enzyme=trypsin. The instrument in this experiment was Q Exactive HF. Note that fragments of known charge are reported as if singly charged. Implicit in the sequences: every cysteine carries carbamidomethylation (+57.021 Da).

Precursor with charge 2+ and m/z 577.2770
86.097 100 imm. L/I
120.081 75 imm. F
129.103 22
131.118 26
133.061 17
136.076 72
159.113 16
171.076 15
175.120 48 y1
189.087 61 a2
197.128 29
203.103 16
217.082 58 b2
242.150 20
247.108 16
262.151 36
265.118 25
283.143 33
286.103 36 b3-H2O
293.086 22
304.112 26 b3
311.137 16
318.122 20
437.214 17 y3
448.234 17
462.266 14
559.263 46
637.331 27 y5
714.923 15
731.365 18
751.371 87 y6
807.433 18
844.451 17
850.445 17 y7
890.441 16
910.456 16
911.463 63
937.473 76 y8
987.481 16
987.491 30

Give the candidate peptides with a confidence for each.
- SESVNSLFDR, 0.99

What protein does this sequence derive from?
Protein FAR1-RELATED SEQUENCE 4 (FRS4, Q6NQJ7), residues 386 to 395.

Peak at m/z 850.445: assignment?
m/z: 850.445 | Ion: y7 | Description: the last 7 residues (VNSLFDR), charge 1+